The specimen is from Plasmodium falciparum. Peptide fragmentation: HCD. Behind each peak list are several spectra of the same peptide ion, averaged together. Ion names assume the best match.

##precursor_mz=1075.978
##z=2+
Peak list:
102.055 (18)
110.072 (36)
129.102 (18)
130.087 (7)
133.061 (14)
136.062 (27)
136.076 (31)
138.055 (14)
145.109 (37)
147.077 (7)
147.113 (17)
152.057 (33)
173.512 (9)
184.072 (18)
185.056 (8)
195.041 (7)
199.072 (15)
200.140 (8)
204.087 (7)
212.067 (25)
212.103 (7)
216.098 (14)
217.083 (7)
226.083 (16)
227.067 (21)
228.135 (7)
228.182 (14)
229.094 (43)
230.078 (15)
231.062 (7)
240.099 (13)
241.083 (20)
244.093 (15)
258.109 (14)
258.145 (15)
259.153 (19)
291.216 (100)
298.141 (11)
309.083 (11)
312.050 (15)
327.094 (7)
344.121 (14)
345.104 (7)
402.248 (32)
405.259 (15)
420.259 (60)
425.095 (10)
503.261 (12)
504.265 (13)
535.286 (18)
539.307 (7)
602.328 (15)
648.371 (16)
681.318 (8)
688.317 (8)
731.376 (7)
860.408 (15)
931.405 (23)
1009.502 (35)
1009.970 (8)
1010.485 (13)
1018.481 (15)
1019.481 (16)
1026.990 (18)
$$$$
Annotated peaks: 102.055 is immonium E; 136.076 is immonium Y; 145.109 is whole tag; 259.153 is b1; 291.216 is y1; 402.248 is y2-H2O; 420.259 is y2; 535.286 is y3; 648.371 is y4; 688.317 is b5; 931.405 is b7; 1009.502 is y7-H3PO4; 1026.990 is parent-H3PO4++
Best hit: [+144.1021]-NNSNNNEIYS[+79.9663]ELDEK[+144.1021]
P(correct): 0.98
Chemical formula: C80[13C]6H136N23[15N]2O37P
Intensity explained: 37%
Residues the ladder does not order: N2-N5, N6-E7, I8-E11